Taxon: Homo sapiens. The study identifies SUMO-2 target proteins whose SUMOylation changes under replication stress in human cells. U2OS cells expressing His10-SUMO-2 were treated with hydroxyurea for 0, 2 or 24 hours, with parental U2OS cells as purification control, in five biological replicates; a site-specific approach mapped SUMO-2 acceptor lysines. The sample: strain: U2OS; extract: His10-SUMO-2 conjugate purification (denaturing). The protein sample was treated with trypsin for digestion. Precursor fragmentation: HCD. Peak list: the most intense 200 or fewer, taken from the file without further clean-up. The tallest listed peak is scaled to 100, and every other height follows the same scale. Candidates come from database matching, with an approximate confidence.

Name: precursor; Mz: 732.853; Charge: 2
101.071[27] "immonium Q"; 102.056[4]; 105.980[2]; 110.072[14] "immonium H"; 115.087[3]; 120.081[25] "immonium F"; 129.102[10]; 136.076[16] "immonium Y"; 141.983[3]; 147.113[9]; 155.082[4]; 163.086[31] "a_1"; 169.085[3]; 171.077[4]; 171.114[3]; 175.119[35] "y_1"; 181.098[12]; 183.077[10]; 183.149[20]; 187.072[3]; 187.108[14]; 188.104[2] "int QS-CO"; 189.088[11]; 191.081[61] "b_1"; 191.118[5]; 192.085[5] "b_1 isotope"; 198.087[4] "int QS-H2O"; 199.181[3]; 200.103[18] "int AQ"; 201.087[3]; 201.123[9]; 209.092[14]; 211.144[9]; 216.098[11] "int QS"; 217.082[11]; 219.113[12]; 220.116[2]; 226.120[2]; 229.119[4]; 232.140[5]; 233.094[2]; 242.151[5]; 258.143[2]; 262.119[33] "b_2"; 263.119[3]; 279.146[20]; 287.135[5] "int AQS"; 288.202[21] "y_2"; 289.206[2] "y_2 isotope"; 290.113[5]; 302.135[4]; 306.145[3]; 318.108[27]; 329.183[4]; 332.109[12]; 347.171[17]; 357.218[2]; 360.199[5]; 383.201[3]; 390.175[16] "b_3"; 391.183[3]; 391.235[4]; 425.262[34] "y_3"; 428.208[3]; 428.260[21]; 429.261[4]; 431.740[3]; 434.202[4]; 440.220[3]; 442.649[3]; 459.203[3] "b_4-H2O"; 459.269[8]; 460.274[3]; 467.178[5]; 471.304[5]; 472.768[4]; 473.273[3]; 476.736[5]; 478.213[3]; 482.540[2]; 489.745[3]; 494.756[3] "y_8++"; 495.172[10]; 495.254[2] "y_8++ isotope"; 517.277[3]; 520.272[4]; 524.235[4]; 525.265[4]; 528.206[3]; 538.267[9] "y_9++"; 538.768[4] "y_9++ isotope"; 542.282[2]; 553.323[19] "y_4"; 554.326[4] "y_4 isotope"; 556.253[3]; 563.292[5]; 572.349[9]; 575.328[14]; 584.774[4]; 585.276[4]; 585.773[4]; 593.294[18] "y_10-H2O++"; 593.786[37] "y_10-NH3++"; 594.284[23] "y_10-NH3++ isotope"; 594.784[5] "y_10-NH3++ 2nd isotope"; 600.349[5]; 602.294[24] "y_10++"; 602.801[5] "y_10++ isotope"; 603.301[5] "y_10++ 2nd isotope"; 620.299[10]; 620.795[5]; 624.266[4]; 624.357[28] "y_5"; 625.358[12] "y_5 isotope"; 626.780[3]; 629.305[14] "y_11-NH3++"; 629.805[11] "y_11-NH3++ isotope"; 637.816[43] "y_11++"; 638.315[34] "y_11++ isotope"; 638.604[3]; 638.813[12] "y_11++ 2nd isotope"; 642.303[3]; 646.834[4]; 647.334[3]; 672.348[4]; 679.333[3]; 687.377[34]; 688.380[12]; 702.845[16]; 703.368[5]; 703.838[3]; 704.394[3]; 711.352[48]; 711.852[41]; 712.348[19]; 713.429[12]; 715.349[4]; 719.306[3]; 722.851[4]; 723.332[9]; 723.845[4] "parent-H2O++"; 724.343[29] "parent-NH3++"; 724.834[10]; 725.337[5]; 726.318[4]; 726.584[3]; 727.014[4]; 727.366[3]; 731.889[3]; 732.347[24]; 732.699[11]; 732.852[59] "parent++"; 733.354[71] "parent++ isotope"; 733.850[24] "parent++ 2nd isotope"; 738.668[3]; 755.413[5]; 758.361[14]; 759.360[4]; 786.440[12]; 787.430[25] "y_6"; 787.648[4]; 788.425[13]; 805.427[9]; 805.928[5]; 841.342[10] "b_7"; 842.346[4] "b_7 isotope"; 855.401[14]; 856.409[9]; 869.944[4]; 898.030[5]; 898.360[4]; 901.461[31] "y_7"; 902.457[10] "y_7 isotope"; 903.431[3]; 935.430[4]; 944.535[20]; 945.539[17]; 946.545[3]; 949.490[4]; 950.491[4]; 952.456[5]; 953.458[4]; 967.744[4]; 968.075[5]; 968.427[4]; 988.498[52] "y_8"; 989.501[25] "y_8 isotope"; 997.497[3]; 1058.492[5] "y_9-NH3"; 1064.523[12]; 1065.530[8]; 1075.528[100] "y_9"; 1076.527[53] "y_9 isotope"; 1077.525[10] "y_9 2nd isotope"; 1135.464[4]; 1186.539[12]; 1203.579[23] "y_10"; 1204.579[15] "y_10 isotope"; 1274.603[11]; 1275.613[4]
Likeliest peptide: [Carbamyl]-FAQSSNYAQHLR 99%
Molecular formula: C63H93N21O20
Theoretical neutral mass: 1463.6906 Da
Bond coverage: 11 of 11
Protein match: Zinc finger protein 771 (ZNF771, Q7L3S4)
Order not fixed by the main ion series: none